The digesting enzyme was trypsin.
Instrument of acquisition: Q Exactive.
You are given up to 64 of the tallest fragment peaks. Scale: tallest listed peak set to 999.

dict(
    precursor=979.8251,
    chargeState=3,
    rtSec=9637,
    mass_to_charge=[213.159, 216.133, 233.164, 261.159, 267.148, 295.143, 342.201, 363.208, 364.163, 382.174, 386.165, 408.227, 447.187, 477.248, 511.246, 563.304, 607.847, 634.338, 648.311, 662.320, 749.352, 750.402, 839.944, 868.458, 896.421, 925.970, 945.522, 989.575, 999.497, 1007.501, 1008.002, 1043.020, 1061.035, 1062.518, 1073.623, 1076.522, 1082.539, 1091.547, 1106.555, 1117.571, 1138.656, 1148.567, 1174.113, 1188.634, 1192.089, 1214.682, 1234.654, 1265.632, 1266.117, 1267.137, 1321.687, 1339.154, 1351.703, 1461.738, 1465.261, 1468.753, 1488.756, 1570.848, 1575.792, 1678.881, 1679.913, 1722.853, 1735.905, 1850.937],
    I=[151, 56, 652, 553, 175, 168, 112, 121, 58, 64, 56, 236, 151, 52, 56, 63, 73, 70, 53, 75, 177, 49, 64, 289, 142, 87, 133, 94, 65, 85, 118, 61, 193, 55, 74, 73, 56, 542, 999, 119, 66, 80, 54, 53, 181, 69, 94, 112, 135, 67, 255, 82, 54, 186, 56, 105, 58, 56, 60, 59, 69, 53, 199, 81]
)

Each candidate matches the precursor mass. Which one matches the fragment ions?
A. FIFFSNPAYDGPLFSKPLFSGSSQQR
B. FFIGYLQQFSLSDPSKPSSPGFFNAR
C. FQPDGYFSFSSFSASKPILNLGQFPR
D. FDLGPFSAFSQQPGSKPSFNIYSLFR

The peptide is FIFFSNPAYDGPLFSKPLFSGSSQQR (A). The b and y ion matches total 21 for A, 3 for B, 0 for C and 1 for D.

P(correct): 0.99
What each peak is:
y(6) 662.320
y(7) 749.352
y(8) 896.421
y(10) 1106.555
y(11) 1234.654
y(12) 1321.687
y(13) 1468.753
y(15) 1678.881
y(15)++ 839.944
y(16) 1735.905
y(16)++ 868.458
y(17) 1850.937
y(17)++ 925.970
y(18)++ 1007.501
y(19)++ 1043.020
y(20)++ 1091.547
y(21)++ 1148.567
y(22)++ 1192.089
y(24)++ 1339.154
b(2) 261.159
b(3) 408.227
y(20)-H2O++ 1082.539
a(2) 233.164
int(SK) 216.133
int(FF-CO) 267.148
int(FF) 295.143
int(FFS-H2O) 364.163
int(FFS) 382.174
int(PAYD) 447.187
y(18)++ 13C 1008.002